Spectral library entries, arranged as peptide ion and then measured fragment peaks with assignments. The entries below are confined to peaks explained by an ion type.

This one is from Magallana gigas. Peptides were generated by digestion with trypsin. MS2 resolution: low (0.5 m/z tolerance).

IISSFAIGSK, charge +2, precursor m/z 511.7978
mass=199.15, height=17 <a2>
mass=227.14, height=19 <b2>
mass=291.28, height=3 <y3>
mass=314.16, height=3 <b3>
mass=404.35, height=3 <y4>
mass=475.29, height=4 <y5>
mass=502.90, height=41 <precursor-H2O^2>
mass=530.31, height=2 <b5-H2O>
mass=548.31, height=2 <b5>
mass=619.36, height=2 <b6>
mass=622.34, height=3 <y6>
mass=709.46, height=4 <y7>
mass=710.44, height=2 <y7 13C>
mass=732.47, height=2 <b7>
mass=796.43, height=100 <y8>
mass=797.43, height=33 <y8 13C>
Certainty: confident, 99%

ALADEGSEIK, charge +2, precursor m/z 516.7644
mass=157.20, height=10 <a2>
mass=185.12, height=21 <b2>
mass=256.23, height=7 <b3>
mass=371.28, height=8 <b4>
mass=389.34, height=1 <y3>
mass=415.80, height=2 <y8-H2O^2>
mass=424.74, height=9 <y8^2>
mass=476.35, height=2 <y4>
mass=481.65, height=2 <y9^2>
mass=482.32, height=2 <b5-H2O>
mass=500.36, height=5 <b5>
mass=501.27, height=2 <b5 13C>
mass=508.08, height=15 <precursor-H2O^2>
mass=533.32, height=14 <y5>
mass=662.37, height=18 <y6>
mass=663.35, height=4 <y6 13C>
mass=773.49, height=3 <b8>
mass=777.42, height=30 <y7>
mass=778.41, height=8 <y7 13C>
mass=848.44, height=100 <y8>
mass=849.42, height=34 <y8 13C>
mass=868.52, height=2 <b9-H2O>
mass=886.49, height=10 <b9>
mass=887.58, height=2 <b9 13C>
Certainty: confident, 99%

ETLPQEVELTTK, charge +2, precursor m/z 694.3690
mass=213.17, height=2 <b2-H2O>
mass=326.30, height=6 <b3-H2O>
mass=349.39, height=3 <y3>
mass=462.34, height=6 <y4>
mass=463.27, height=1 <y4 13C>
mass=522.97, height=100 <y9^2>
mass=551.38, height=2 <b5-H2O>
mass=579.51, height=19 <y10^2>
mass=591.38, height=10 <y5>
mass=592.32, height=3 <y5 13C>
mass=680.35, height=4 <b6-H2O>
mass=779.52, height=6 <b7-H2O>
mass=797.45, height=1 <b7>
mass=819.54, height=5 <y7>
mass=820.60, height=1 <y7 13C>
mass=908.58, height=2 <b8-H2O>
mass=1039.63, height=1 <b9>
mass=1044.60, height=31 <y9>
mass=1045.59, height=11 <y9 13C>
mass=1157.75, height=2 <y10>
Certainty: confident, 99%